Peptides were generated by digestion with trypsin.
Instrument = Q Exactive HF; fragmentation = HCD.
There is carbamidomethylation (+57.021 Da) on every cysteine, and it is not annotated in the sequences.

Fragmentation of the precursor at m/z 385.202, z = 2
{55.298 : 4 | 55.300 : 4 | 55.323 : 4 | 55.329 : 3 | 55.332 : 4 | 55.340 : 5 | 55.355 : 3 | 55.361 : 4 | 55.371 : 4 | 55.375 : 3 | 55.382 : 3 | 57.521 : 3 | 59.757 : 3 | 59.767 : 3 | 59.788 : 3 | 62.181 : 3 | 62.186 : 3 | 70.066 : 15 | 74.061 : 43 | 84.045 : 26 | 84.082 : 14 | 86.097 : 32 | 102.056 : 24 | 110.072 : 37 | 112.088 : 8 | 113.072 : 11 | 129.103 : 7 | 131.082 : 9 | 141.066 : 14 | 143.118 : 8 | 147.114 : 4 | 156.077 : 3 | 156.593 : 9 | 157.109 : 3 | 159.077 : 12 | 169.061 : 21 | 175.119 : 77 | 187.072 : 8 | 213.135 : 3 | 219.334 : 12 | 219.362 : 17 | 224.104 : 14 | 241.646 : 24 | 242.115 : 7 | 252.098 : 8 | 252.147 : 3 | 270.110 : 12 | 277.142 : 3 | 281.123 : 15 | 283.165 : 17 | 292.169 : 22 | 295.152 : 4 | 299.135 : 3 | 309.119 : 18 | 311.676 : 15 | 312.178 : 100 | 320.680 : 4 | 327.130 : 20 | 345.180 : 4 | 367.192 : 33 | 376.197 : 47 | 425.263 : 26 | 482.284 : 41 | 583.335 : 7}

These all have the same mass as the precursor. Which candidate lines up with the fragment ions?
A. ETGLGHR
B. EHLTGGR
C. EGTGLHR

Best fit: C

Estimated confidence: 0.99
Identified fragments: 312.178 y2, 175.119 y1, 376.197 prec-H2O^2, 74.061 Imm-T, 482.284 y4, 110.072 Imm-H, 86.097 Imm-L/I, 84.045 Imm-E-H2O, 425.263 y3, 241.646 y4^2, 102.056 a1, 292.169 y5^2, 169.061 b2-H2O, 327.130 b4-H2O, 283.165 y5-H2O^2, 311.676 y6-H2O^2, 270.110 b3-H2O, 159.077 a2, 187.072 b2, 112.088 Imm-R-NH3, 583.335 y5, 320.680 y6^2, 295.152 y2-NH3, 157.109 y1-H2O